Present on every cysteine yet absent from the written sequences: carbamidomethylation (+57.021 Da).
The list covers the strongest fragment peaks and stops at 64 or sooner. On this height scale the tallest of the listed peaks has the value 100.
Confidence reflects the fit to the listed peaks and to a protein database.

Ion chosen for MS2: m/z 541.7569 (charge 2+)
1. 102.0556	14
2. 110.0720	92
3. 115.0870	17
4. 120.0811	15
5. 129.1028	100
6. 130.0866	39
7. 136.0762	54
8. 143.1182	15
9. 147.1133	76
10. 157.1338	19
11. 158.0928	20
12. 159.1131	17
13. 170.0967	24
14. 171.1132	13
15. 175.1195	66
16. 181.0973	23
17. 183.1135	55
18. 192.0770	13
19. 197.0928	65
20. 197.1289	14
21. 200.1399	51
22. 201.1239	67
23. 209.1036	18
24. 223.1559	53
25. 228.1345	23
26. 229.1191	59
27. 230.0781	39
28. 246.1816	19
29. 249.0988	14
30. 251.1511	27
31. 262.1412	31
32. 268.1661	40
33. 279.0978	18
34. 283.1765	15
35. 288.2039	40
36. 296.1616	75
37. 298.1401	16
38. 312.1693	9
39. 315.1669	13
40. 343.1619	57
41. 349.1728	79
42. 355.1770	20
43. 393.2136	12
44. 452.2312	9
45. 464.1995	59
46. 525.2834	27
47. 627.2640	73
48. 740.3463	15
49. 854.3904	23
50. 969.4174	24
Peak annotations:
147.1133	y1
262.1412	y2
349.1728	y3
464.1995	y4
627.2640	y5
740.3463	y6
854.3904	y7
969.4174	y8
229.1191	b2
343.1619	b3
129.1028	y1-H2O
130.0866	y1-NH3
201.1239	a2
315.1669	a3
136.0762	imm(Y)
Proposed sequence: LDNIYDSDK
Estimated confidence: 99%
Modified residues: none
Precursor mass error: +6.0 ppm
Intensity explained: 43%
Bonds covered: 8 of 8
Protein match: Apolipoprotein B (APOB, A0A3Q2HRX3)
Organism: Equus caballus
Measured neutral mass: 1081.499 Da
Order not fixed by the main ion series: none

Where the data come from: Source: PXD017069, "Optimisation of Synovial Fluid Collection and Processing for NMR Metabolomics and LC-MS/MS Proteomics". Organism: Equus caballus. Experimental condition: material: synovial fluid; digestion: Lys-C then trypsin. Proteins were cut into peptides with trypsin. The spectra were recorded on Q Exactive.